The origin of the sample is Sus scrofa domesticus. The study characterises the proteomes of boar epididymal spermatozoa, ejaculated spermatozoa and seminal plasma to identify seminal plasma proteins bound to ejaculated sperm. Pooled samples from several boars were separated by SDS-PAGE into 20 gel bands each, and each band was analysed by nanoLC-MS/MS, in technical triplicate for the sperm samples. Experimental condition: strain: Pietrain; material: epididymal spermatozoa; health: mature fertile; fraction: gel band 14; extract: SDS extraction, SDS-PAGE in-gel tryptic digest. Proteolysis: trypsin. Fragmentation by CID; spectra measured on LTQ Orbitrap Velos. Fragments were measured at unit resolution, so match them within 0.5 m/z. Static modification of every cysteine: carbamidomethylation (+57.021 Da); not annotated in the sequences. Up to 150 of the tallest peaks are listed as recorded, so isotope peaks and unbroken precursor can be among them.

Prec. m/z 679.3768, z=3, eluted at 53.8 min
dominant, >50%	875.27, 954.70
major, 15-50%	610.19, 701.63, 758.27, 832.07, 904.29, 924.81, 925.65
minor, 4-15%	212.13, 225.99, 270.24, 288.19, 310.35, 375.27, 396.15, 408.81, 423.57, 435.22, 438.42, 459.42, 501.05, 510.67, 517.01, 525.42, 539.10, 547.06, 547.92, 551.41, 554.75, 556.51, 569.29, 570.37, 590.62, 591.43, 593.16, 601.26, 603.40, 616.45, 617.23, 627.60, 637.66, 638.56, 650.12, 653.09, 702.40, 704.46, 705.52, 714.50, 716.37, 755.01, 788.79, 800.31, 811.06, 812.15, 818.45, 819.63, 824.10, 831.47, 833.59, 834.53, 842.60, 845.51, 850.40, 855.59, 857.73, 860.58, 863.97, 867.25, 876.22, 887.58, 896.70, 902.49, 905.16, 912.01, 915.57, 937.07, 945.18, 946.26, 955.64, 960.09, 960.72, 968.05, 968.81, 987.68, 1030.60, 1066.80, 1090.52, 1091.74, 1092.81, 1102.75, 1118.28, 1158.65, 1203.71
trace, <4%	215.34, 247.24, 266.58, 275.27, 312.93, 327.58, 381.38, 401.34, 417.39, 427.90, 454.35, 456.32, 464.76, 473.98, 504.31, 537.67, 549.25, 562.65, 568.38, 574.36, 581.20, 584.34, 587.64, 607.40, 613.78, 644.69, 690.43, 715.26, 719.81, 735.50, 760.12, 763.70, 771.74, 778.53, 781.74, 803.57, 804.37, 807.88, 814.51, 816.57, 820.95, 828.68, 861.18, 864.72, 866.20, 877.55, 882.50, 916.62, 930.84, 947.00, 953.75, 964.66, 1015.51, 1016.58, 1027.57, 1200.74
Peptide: TSVSFLSRPDLPNLAYKK
P(correct): 98%
Other candidates: none
PTMs: none; Residues the ladder does not order: S7-R8, P9-D10, P12-Y16
Peak assignments: 270.24 b3-H2O | 275.27 y2 | 288.19 b3 | 617.23 b6-H2O | 701.63 y12++ | 704.46 b7-H2O | 758.27 y13++ | 831.47 y14++ | 833.59 y7 | 834.53 y7 isotope | 860.58 b8-H2O | 875.27 y15++ | 924.81 y16++ | 968.05 y17++ | 1090.52 b10 | 1158.65 y10 | 1203.71 b11